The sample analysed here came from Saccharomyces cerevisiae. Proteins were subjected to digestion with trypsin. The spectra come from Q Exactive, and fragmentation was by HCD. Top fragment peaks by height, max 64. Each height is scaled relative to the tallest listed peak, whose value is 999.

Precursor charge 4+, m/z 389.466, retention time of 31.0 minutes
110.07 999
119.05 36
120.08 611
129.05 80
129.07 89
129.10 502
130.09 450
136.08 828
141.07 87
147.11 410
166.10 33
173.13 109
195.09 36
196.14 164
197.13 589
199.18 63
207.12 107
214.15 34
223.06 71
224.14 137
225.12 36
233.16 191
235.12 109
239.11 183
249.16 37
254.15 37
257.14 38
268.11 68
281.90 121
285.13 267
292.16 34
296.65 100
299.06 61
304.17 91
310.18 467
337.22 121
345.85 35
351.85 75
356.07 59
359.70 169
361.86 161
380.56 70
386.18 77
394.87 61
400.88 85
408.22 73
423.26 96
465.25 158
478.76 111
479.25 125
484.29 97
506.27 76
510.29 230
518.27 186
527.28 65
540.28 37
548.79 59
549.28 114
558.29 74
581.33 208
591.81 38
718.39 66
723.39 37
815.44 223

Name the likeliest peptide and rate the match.
QLLFHTPHASLYK (confidence 99%)

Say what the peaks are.
imm. H at 110.07, imm. F at 120.08, y1-H2O at 129.10, y1-NH3 at 130.09, imm. Y at 136.08, y1 at 147.11, int. PH-CO at 207.12, a2 at 214.15, b2-H2O at 224.14, b2-NH3 at 225.12, int. PH at 235.12, int. HT at 239.11, int. FH-CO at 257.14, int. FH at 285.13, y2-H2O at 292.16, y2 at 310.18, b3-H2O at 337.22, y9+++ at 351.85, y6++ at 359.70, int. FHT at 386.18, y10+++ at 400.88, y7++ at 408.22, y3 at 423.26, b8-H2O++ at 478.76, b8-NH3++ at 479.25, b4-H2O at 484.29, int. PHASL at 506.27, y4 at 510.29, y9-H2O++ at 518.27, y9++ at 527.28, b10-NH3++ at 558.29, y5 at 581.33, y10-H2O++ at 591.81, y6 at 718.39, b6-NH3 at 723.39, y7 at 815.44

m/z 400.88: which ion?
The m/z 400.88 peak is y10+++, meaning the last 10 residues (FHTPHASLYK), charge 3+.

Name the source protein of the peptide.
mRNA-decapping enzyme subunit 1 (DCP1, Q12517), residues 36 to 48.

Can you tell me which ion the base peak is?
Identity of m/z 110.07: imm. H - the immonium ion of histidine.